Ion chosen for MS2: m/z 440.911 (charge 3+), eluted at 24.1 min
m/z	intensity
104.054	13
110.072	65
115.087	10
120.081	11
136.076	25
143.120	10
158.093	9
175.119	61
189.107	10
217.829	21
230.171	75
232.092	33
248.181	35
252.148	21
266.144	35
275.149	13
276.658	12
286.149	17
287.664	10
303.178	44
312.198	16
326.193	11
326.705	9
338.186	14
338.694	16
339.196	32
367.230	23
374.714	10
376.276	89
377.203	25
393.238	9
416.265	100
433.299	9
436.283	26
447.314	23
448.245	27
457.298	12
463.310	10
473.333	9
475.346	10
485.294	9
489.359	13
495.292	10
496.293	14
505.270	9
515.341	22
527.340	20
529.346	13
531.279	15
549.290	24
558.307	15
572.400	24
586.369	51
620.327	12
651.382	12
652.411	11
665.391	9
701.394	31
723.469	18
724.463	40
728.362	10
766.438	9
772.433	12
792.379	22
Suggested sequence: [TMT6plex]-M[Oxidation]ATADGLIQR
Conf.: firm
PTMs: a TMT 6/10/11-plex tag on the N-terminus and oxidation on M1 | Calculated monoisotopic mass: 1319.7070 Da | Bond coverage: 9 of 9 | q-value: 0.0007 | Precursor neutral mass: 1319.711 Da | Cleavage: one end was not made by the enzyme
What each peak is:
104.054	13	imm. M
110.072	65	unassigned
115.087	10	unassigned
120.081	11	unassigned
136.076	25	unassigned
143.120	10	unassigned
158.093	9	y1-17
175.119	61	y1
189.107	10	unassigned
217.829	21	unassigned
230.171	75	cleaved tag
232.092	33	unassigned
248.181	35	unassigned
252.148	21	unassigned
266.144	35	unassigned
275.149	13	unassigned
276.658	12	unassigned
286.149	17	y2-17
287.664	10	unassigned
303.178	44	y2
312.198	16	unassigned
326.193	11	unassigned
326.705	9	unassigned
338.186	14	unassigned
338.694	16	unassigned
339.196	32	unassigned
367.230	23	unassigned
374.714	10	unassigned
376.276	89	unassigned
377.203	25	b1
393.238	9	unassigned
416.265	100	y3
433.299	9	unassigned
436.283	26	unassigned
447.314	23	unassigned
448.245	27	b2
457.298	12	unassigned
463.310	10	unassigned
473.333	9	unassigned
475.346	10	unassigned
485.294	9	b3-64
489.359	13	unassigned
495.292	10	unassigned
496.293	14	unassigned
505.270	9	unassigned
515.341	22	unassigned
527.340	20	unassigned
529.346	13	y4
531.279	15	b3-18
549.290	24	b3
558.307	15	unassigned
572.400	24	unassigned
586.369	51	y5
620.327	12	b4
651.382	12	unassigned
652.411	11	unassigned
665.391	9	unassigned
701.394	31	y6
723.469	18	unassigned
724.463	40	unassigned
728.362	10	unassigned
766.438	9	unassigned
772.433	12	y7
792.379	22	b6

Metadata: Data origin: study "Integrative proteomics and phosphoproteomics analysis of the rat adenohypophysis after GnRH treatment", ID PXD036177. The specimen is from Rattus norvegicus. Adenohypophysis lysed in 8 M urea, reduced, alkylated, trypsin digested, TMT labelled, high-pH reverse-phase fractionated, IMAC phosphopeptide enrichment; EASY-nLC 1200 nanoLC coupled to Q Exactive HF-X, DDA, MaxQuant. The peptides come from proteins digested with trypsin. The technique used to fragment the peptides was HCD.